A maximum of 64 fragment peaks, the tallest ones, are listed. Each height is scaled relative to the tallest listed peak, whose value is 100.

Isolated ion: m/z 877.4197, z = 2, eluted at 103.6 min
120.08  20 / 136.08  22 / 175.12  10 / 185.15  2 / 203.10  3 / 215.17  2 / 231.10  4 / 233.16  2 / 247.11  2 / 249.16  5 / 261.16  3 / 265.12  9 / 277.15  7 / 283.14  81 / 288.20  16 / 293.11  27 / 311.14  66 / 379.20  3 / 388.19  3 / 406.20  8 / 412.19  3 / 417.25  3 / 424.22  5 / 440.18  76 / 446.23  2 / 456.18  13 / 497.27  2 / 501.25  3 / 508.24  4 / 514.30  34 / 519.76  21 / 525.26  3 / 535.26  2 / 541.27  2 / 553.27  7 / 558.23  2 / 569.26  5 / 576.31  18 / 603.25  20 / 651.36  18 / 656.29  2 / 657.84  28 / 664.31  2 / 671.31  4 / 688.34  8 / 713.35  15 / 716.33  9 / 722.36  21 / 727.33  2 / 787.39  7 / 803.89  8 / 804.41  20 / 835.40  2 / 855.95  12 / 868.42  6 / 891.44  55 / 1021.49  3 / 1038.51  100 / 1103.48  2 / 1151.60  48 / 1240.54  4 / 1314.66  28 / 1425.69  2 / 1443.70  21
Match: FYEYLFSH[Oxidation]HPELR [0.90]
Modifications: oxidation on H8
Molecular formula: C84H112N20O22
Monoisotopic mass: 1752.8260 Da
Precursor error: -0.7 ppm
Bond coverage: 12 of 12
Neutral mass: 1752.825 Da
Residues the ladder does not order: none
Matched peaks:
1038.51,y8
283.14,a2
440.18,b3
311.14,b2
891.44,y7
1151.60,y9
514.30,y4
1314.66,y10
657.84,y10++
293.11,internal-YE
136.08,immonium Y
722.36,y11++
519.76,y8++
1443.70,y11
120.08,immonium F
603.25,b4
804.41,y6
576.31,y9++
651.36,y5
288.20,y2
713.35,y11-H2O++
456.18,internal-YEY
175.12,y1
265.12,internal-YE-CO
716.33,b5
406.20,internal-EYL
688.34,a5
803.89,y12++
553.27,internal-EYLF
787.39,y6-NH3
868.42,prec-H2O++
569.26,internal-YEYL
424.22,internal-YLF
1240.54,b9
261.16,internal-LF
501.25,internal-LFSH[Oxidation]
1021.49,y8-NH3
417.25,y3
1425.69,y11-H2O
446.23,y7++
1103.48,b8
497.27,y4-NH3

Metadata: Taxonomy: Heligmosomoides polygyrus bakeri. Conditions of this sample: material: excretory-secretory products; time: L4 stage (6 days post infection). Enzyme used for proteolysis: trypsin. Tandem mass spectra were obtained on LTQ Orbitrap Elite.